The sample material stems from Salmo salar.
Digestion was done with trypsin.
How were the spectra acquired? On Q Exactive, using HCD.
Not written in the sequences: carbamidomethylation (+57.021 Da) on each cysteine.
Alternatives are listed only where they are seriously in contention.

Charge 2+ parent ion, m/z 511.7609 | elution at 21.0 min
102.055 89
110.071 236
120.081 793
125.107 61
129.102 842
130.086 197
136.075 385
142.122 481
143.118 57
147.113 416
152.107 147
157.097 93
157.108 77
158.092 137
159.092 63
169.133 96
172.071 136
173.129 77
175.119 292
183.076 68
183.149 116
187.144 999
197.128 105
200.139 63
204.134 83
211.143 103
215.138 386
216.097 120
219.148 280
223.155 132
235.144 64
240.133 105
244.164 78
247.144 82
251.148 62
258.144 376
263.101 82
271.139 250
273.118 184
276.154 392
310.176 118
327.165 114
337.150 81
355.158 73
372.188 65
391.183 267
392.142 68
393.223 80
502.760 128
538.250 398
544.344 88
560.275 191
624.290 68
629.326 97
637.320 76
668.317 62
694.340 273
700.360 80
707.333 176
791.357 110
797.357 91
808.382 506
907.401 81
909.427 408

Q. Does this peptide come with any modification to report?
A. No, there is none to report.

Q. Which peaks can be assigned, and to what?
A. y1 (147.113), y2 (276.154), y3 (391.183), y4 (538.250), y5 (637.320), y6 (694.340), y7 (808.382), y8 (909.427), b2 (215.138), y1-H2O (129.102), y1-NH3 (130.086), y2-H2O (258.144), y7-NH3 (791.357), b2-H2O (197.128), a2 (187.144), p-H2O++ (502.760), internal GV (157.097), internal NG (172.071), internal TN (216.097), internal VF-CO (219.148), internal VF (247.144), internal FD (263.101), internal NGV (271.139), internal TNG (273.118), internal TNGV (372.188), internal FDE (392.142), E immonium (102.055), F immonium (120.081)

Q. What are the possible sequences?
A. ITNGVFDEK
Probability correct: 99%

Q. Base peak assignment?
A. What appears at m/z 187.144 is a2, namely the first 2 residues (IT), charge 1+, minus CO.

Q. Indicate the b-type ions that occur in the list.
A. b2.